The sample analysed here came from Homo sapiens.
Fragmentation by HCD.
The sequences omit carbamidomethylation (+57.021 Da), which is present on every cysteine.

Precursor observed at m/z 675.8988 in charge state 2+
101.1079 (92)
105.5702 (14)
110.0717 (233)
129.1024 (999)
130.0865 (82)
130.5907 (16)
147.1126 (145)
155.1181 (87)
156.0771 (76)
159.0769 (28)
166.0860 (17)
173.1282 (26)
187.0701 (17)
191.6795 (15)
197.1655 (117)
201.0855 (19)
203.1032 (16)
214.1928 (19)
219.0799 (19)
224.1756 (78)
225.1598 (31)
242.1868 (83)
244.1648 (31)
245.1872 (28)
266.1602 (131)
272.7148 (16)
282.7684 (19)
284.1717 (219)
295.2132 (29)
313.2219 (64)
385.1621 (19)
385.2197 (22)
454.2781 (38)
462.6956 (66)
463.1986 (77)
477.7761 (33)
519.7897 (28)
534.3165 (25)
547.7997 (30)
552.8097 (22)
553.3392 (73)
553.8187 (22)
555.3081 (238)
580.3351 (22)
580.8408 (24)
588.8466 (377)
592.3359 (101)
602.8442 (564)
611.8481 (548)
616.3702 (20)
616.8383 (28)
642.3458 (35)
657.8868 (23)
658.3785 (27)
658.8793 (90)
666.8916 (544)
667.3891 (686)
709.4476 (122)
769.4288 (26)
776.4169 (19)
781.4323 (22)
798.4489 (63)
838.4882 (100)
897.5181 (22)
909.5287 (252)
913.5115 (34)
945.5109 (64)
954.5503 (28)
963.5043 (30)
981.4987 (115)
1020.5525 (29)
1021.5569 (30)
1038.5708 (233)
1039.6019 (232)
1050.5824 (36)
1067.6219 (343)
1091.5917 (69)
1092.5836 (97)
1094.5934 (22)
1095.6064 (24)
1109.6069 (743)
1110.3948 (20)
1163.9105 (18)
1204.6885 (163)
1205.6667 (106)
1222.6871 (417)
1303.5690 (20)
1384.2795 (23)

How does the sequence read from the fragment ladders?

The neutral mass is 1349.783 Da for the 2+ precursor at m/z 675.8988.

y ions: C-terminus first, starting mass water plus a proton (19.018):
y1 147.1126: +128.0948 = K
y2 284.1717: +137.0591 = H
y4 454.2781: +170.1064 = a gap, perhaps A + V, or G + L/I
y6 709.4476: +255.1695 = a gap, perhaps R + V
y7 838.4882: +129.0406 = E
y8 909.5287: +71.0405 = A
y9 1038.5708: +129.0421 = E
y10 1109.6069: +71.0361 = A
y11 1222.6871: +113.0802 = L/I
Taking the last y ion from MH+ leaves 128.10 = K

Stepping through the b ions from the N-terminus, beginning from a proton (1.007):
b2 242.1868: +241.1795 = a gap, perhaps K + L/I
b3 313.2219: +71.0351 = A
b? 642.3458: +329.1239 = a gap that this step does not resolve
b? 798.4489: +156.1031 = R
b? 897.5181: +99.0692 = V
b? 1067.6219: +170.1038 = a gap, perhaps A + V, or G + L/I
b? 1204.6885: +137.0666 = H
Interval from the last b ion to the full peptide (MH+ less H2O): 128.09 = K

Result: KLAEAERV(170.1038 Da)HK, incomplete where a mass is shown. L stands for leucine or isoleucine, which have the same mass.

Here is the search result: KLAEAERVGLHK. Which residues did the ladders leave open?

Gap 170.1038 -> GL (170.106)
Peptide mass: 1349.778 Da (calculated).

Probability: 99%
Interpreted peaks: a1 (101.11); imm(H) (110.07); y1-18 (129.10); y1-17 (130.09); y1 (147.11); internal-AE (201.09); a2 (214.19); b2-18 (224.18); b2-17 (225.16); b2 (242.19); y2-18 (266.16); y2 (284.17); b3-18 (295.21); b3 (313.22); internal-ERV (385.22); y4 (454.28); b9^2+ (477.78); y9^2+ (519.79); b10^2+ (534.32); y10^2+ (555.31); b11^2+ (602.84); y11^2+ (611.85); b6 (642.35); p-18^2+ (666.89); p-17^2+ (667.39); y6 (709.45); b7 (798.45); y7 (838.49); b8 (897.52); y8 (909.53); y9-18 (1020.55); y9-18 isotope (1021.56); y9 (1038.57); b10 (1067.62); y10-18 (1091.59); y10-17 (1092.58); y10 (1109.61); b11 (1204.69); y11-17 (1205.67); y11 (1222.69)